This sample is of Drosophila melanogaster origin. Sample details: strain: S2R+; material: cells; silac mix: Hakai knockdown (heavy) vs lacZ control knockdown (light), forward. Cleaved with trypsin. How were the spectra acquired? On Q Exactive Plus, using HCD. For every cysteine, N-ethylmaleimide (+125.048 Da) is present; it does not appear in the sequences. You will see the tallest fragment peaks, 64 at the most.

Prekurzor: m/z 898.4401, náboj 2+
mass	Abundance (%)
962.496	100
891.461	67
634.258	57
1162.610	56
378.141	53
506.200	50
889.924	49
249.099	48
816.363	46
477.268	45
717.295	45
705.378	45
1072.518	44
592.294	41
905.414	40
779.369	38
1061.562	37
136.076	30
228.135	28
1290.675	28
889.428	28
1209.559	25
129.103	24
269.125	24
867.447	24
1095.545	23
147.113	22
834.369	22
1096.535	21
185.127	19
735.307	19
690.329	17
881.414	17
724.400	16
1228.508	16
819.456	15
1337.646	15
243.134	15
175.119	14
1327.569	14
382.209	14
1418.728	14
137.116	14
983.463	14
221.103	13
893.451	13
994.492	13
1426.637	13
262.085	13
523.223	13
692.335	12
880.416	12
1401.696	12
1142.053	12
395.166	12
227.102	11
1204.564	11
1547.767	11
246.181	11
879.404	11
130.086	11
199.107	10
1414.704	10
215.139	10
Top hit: (pyro)-QHEQQTVAWLDGSSVK (99%)
Modifications: cyclisation to pyroglutamate on the N-terminus
Theoretical neutral mass: 1794.8537 Da
Mass error: +6.7 ppm
Cleavages seen: 12 of 15
From protein: LD29542p (Rbsn-5, Q9VLS5)
Residues: 169-184
Species: Drosophila melanogaster
Measured neutral mass: 1794.866 Da
Residues the ladder does not order: Q1-H2, G12-S14
Fragment assignments: 962.496 y9; 891.461 y8; 634.258 b5; 1162.610 y11; 378.141 b3; 506.200 b4; 889.924 precursor-NH3++; 249.099 b2; 816.363 b7-H2O; 477.268 y5; 717.295 b6-H2O; 705.378 y7; 592.294 y6; 905.414 b8; 1061.562 y10; 1290.675 y12; 889.428 precursor-H2O++; 129.103 y1-H2O; 147.113 y1; 834.369 b7; 735.307 b6; 1418.728 y13; 221.103 a2; 523.223 internal HEQQ; 1401.696 y13-NH3; 395.166 internal HEQ; 1547.767 y14; 246.181 y2; 130.086 y1-NH3